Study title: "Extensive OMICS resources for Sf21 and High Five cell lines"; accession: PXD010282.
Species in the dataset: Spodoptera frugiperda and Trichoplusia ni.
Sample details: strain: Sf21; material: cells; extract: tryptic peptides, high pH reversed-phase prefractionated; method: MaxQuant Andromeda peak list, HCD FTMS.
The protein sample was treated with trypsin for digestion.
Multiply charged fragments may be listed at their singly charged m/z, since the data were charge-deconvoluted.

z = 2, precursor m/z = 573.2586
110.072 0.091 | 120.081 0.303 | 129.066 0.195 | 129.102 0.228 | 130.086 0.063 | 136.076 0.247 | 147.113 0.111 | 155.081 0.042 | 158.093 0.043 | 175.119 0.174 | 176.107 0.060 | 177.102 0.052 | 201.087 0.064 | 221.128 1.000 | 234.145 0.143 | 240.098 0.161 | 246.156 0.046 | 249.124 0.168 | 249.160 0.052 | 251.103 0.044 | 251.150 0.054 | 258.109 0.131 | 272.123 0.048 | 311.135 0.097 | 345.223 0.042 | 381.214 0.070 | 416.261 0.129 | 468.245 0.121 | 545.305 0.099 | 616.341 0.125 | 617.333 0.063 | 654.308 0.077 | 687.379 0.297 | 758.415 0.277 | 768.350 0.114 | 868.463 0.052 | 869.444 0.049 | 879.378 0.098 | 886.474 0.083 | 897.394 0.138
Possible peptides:
1) TFENGESFSK: 0.99
Mods: none | Theoretical neutral mass: 1144.5037 Da | Observed mass: 1144.503 Da | Order not fixed by the main ion series: T1-F2, G5-E6
Labelled peaks: 221.128 a2 | 120.081 immonium F | 129.102 y1-H2O | 249.124 b2 | 234.145 y2 | 897.394 y8 | 468.245 y4 | 768.350 y7 | 147.113 y1 | 879.378 y8-H2O | 654.308 y6 | 381.214 y3 | 130.086 y1-NH3